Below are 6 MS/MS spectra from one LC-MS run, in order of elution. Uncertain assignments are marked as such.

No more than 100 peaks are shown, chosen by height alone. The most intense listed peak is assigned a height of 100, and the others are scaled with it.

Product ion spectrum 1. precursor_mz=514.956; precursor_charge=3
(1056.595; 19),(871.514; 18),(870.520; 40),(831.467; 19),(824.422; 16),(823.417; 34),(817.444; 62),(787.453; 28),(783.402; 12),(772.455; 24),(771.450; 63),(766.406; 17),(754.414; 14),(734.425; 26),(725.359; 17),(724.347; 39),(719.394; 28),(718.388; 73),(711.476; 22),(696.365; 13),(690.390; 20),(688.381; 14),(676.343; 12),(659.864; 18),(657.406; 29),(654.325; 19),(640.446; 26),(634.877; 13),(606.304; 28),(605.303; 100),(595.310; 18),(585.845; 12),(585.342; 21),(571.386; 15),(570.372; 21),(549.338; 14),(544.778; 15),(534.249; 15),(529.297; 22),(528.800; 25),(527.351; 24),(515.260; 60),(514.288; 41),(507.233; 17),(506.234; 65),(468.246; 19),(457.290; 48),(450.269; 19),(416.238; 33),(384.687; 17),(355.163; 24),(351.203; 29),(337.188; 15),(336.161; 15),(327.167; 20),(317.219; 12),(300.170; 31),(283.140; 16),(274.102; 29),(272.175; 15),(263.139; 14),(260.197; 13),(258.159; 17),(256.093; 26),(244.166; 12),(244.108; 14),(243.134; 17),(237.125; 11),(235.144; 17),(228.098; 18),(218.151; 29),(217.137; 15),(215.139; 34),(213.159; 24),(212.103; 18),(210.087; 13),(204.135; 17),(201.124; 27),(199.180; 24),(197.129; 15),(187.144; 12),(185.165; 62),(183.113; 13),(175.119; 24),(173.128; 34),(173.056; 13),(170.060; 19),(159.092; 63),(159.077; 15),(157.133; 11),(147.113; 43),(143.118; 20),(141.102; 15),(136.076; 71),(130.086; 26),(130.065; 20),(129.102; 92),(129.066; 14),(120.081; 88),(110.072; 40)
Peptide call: DGTVIWVNSIGRPK via the M+1 peak
Probability correct: 99%
Also possible: n/a
PTMs: none
Theoretical neutral mass: 1540.8362 Da
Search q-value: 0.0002
Precursor neutral mass: 1541.846 Da (M+1 peak)
Marked peaks: 147.11 -> y1 | 244.17 -> y2 | 457.29 -> y4 | 570.37 -> y5 | 657.41 -> y6 | 771.45 -> y7 | 870.52 -> y8 | 1056.60 -> y9 | 528.80 -> y9^2 | 585.34 -> y10^2 | 634.88 -> y11^2 | 173.06 -> b2 | 274.10 -> b3 | 129.10 -> y1-18 | 130.09 -> y1-17 | 256.09 -> b3-18 | 355.16 -> b4-18 | 468.25 -> b5-18 | 654.33 -> b6-18 | 159.09 -> imm(W) | 529.30 -> y9^2 M+1 | 585.85 -> y10^2 M+1 | 772.46 -> y7 M+1

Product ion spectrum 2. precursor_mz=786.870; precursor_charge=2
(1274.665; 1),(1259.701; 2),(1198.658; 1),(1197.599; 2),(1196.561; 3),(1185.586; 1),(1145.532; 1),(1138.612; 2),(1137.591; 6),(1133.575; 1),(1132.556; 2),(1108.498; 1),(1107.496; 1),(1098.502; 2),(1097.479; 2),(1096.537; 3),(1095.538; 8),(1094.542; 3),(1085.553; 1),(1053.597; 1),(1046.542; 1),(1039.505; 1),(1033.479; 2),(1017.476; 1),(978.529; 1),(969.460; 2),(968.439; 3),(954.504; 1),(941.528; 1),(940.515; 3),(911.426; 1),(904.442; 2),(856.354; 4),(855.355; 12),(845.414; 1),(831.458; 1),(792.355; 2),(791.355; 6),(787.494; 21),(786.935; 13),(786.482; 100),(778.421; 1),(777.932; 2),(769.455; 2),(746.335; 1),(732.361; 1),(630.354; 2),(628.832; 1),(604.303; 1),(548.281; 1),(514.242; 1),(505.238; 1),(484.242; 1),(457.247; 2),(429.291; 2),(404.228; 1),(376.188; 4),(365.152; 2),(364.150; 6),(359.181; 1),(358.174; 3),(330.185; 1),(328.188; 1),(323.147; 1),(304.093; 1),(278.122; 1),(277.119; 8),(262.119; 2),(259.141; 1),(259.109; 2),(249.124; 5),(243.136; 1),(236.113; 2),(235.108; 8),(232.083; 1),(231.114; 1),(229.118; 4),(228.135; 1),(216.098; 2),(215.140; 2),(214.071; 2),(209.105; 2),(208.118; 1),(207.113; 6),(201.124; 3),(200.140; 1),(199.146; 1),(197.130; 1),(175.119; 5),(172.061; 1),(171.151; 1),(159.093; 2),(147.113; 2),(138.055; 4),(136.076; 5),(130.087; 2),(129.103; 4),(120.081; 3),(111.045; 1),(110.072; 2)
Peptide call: EFVVEIPEDM[Oxidation]GYK via the M+1 peak
Probability correct: 99%
Also possible: n/a
PTMs: oxidation on M10
Theoretical neutral mass: 1570.7225 Da
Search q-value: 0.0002
Precursor neutral mass: 1571.725 Da (M+1 peak)
Marked peaks: 147.11 -> y1 | 514.24 -> y4 | 855.36 -> y7 | 968.44 -> y8 | 1097.48 -> y9 | 1196.56 -> y10 | 277.12 -> b2 | 376.19 -> b3 | 604.30 -> b5 | 129.10 -> y1-18 | 130.09 -> y1-17 | 791.36 -> y7-64 | 904.44 -> y8-64 | 1033.48 -> y9-64 | 1132.56 -> y10-64 | 259.11 -> b2-18 | 358.17 -> b3-18 | 457.25 -> b4-18 | 249.12 -> a2 | 328.19 -> int VVE | 120.08 -> imm(F) | 136.08 -> imm(Y) | 278.12 -> b2 M+1 | 359.18 -> b3-18 M+1 | 792.36 -> y7-64 M+1 | 856.35 -> y7 M+1

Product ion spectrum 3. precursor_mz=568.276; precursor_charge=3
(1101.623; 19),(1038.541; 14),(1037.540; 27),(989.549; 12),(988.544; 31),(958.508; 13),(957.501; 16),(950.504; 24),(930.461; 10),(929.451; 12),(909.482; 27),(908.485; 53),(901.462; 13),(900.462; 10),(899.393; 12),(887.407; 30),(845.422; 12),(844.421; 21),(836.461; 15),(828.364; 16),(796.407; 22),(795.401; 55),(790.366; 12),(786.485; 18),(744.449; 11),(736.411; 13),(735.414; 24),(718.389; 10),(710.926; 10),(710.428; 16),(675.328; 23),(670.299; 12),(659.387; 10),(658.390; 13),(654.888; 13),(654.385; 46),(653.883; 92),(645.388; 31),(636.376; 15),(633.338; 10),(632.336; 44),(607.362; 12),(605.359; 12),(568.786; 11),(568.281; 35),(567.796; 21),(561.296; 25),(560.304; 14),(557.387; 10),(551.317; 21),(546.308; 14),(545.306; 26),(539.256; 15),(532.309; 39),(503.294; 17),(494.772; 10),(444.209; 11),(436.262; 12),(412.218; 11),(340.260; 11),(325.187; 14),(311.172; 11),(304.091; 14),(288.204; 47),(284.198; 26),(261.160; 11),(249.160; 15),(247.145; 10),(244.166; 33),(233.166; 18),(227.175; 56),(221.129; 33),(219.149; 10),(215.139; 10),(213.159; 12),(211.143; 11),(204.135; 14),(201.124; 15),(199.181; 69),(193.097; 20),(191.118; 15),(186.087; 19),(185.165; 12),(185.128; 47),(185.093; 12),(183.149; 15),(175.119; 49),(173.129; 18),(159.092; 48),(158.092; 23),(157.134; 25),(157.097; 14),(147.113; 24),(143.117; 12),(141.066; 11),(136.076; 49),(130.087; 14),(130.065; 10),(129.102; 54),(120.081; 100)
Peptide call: FAPLNSWPDN[Deamidated]ANLDK
Probability correct: 40%
Also possible: FAPLNSWPDNAN[Deamidated]LDK (prob. 40%)
Precursor neutral mass: 1701.806 Da
Marked peaks for the first candidate: 147.11 -> y1 | 560.30 -> y5 | 675.33 -> y6 | 790.37 -> y7 | 887.41 -> y8 | 444.21 -> y8^2 | 129.10 -> y1-18 | 130.09 -> y1-17 | 191.12 -> a2 | 120.08 -> imm(F) | 159.09 -> imm(W)

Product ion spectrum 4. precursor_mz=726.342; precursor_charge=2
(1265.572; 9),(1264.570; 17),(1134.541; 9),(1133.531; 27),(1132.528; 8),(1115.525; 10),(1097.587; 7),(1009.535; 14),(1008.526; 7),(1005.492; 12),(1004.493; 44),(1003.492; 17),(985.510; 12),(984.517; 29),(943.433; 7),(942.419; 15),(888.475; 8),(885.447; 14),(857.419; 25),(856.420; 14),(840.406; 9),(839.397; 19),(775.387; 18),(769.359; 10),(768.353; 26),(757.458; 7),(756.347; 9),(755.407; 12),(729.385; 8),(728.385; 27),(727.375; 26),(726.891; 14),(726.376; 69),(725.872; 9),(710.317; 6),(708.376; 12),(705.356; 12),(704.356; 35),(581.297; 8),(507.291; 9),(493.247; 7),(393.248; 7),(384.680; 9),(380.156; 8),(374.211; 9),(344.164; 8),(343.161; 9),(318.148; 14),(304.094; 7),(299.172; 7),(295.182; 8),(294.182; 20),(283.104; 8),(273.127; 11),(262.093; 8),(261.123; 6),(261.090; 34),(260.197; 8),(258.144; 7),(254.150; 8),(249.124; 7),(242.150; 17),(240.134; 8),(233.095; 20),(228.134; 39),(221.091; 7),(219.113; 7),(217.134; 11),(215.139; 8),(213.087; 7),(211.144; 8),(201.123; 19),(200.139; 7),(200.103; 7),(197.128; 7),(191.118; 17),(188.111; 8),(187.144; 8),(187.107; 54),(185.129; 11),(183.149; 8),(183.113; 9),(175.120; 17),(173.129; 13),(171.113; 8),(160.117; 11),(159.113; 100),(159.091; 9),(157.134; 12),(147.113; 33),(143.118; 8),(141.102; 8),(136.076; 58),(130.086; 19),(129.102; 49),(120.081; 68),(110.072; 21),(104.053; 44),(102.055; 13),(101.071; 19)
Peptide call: SVMEFEGYNVFK via the M+2 peak
Probability correct: 99%
Also possible: n/a
PTMs: none
Theoretical neutral mass: 1448.6646 Da
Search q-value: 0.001
Precursor neutral mass: 1450.669 Da (M+2 peak)
Marked peaks: 147.11 -> y1 | 294.18 -> y2 | 393.25 -> y3 | 507.29 -> y4 | 856.42 -> y7 | 1003.49 -> y8 | 1132.53 -> y9 | 187.11 -> b2 | 318.15 -> b3 | 129.10 -> y1-18 | 130.09 -> y1-17 | 839.40 -> y7-17 | 493.25 -> y8-18^2 | 159.11 -> a2 | 102.06 -> imm(E) | 104.05 -> imm(M) | 120.08 -> imm(F) | 136.08 -> imm(Y) | 160.12 -> a2 M+1 | 188.11 -> b2 M+1 | 295.18 -> y2 M+1 | 840.41 -> y7-17 M+1 | 857.42 -> y7 M+1 | 1004.49 -> y8 M+1 | 1005.49 -> y8 M+2 | 1133.53 -> y9 M+1 | 1134.54 -> y9 M+2

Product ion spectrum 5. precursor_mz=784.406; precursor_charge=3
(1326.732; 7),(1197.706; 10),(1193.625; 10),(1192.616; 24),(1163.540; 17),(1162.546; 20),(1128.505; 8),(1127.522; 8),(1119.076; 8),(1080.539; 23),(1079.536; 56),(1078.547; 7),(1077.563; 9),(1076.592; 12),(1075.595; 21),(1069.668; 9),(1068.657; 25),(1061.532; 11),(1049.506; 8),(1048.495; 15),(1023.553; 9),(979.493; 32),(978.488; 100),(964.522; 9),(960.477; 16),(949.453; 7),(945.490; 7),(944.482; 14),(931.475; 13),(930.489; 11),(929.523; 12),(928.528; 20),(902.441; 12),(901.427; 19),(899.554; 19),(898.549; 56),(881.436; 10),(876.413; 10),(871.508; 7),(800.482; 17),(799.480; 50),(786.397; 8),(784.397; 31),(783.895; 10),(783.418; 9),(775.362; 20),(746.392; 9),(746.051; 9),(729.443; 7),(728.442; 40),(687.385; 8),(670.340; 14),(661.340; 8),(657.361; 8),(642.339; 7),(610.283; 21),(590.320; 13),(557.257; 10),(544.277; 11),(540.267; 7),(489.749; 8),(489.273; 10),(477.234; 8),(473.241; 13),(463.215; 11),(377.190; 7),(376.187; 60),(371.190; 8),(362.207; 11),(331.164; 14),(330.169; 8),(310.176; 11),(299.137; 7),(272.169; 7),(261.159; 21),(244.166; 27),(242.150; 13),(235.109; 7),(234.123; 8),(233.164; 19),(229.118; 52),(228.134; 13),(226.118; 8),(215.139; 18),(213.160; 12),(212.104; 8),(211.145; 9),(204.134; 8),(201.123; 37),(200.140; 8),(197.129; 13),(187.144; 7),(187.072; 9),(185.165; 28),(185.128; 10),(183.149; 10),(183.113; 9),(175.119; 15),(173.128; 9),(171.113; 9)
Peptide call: KFPNSILAGFLNFDELAYYK via the M+1 peak
Probability correct: 90%
Also possible: n/a
PTMs: none
Theoretical neutral mass: 2349.2045 Da
Precursor neutral mass: 2350.196 Da (M+1 peak)
Marked peaks: 310.18 -> y2 | 473.24 -> y3 | 544.28 -> y4 | 657.36 -> y5 | 786.40 -> y6 | 901.43 -> y7 | 1048.50 -> y8 | 1162.55 -> y9 | 687.39 -> b6 | 871.51 -> b8 | 928.53 -> b9 | 1075.60 -> b10 | 930.49 -> b17-18^2 | 1049.51 -> y8 M+1 | 1076.59 -> b10 M+1 | 1163.54 -> y9 M+1

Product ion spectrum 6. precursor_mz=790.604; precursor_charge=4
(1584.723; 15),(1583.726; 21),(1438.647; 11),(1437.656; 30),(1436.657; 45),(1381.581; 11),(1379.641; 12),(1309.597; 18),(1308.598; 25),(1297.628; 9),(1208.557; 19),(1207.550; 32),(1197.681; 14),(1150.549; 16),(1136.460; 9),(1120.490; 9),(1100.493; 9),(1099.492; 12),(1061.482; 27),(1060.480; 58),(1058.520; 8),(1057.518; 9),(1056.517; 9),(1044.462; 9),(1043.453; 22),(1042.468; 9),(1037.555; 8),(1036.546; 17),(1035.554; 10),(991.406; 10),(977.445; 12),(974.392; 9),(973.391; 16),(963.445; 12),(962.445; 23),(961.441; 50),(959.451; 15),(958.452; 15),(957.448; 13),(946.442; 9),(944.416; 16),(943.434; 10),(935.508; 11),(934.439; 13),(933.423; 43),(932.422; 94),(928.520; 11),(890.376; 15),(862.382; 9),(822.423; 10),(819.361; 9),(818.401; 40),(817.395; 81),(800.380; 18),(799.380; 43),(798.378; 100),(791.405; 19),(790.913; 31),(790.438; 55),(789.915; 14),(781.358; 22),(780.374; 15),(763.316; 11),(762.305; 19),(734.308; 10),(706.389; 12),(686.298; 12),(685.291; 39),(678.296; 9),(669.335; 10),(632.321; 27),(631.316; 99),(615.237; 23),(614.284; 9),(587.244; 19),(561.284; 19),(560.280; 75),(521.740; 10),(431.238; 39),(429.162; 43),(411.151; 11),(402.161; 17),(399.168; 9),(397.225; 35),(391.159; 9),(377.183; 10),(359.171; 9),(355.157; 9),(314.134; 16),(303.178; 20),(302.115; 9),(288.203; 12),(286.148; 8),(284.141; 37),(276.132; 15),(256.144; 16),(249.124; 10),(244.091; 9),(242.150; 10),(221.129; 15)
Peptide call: TNADPWLYPDTDWFGATFQDWAEQQR via the M+1 peak
Probability correct: 99%
Also possible: n/a
PTMs: none
Theoretical neutral mass: 3157.3842 Da
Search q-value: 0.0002
Precursor neutral mass: 3158.387 Da (M+1 peak)
Marked peaks: 303.18 -> y2 | 431.24 -> y3 | 560.28 -> y4 | 631.32 -> y5 | 817.40 -> y6 | 932.42 -> y7 | 1060.48 -> y8 | 1207.55 -> y9 | 1308.60 -> y10 | 1379.64 -> y11 | 1436.66 -> y12 | 1583.73 -> y13 | 1099.49 -> y18^2 | 402.16 -> b4 | 685.29 -> b6 | 798.38 -> b7 | 961.44 -> b8 | 286.15 -> y2-17 | 614.28 -> y5-17 | 1042.47 -> y8-18 | 1043.45 -> y8-17 | 521.74 -> y8-18^2 | 780.37 -> b7-18 | 781.36 -> b7-17 | 943.43 -> b8-18 | 944.42 -> b8-17 | 221.13 -> int TF-28 | 244.09 -> int QD | 249.12 -> int TF | 256.14 -> int PW-28 | 276.13 -> int FQ | 284.14 -> int PW | 302.12 -> int DW | 314.13 -> int PDT | 359.17 -> int TFQ-18 | 377.18 -> int TFQ | 391.16 -> int FQD | 397.23 -> int PWL | 399.17 -> int DPW | 429.16 -> int PDTD | 615.24 -> int PDTDW | 762.31 -> int PDTDWF | 561.28 -> y4 M+1 | 632.32 -> y5 M+1 | 686.30 -> b6 M+1 | 799.38 -> b7 M+1 | 800.38 -> b7 M+2 | 818.40 -> y6 M+1 | 933.42 -> y7 M+1 | 962.45 -> b8 M+1 | 963.45 -> b8 M+2 | 1044.46 -> y8-17 M+1 | 1061.48 -> y8 M+1 | 1208.56 -> y9 M+1 | 1309.60 -> y10 M+1 | 1437.66 -> y12 M+1 | 1438.65 -> y12 M+2 | 1584.72 -> y13 M+1

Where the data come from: The origin of the sample is Maribacter sp. MAR_2009_72. Experimental condition: strain: MAR_2009_72 (DSM 29384); material: cells; medium: HaHa_100V with 0.3 g/L casamino acids; treatment: galactose; dose: 2 g/L; time: harvest at OD600 0.25. Peptides were produced with trypsin as the protease. The mass spectrometer used was Q Exactive HF, with HCD as the fragmentation method.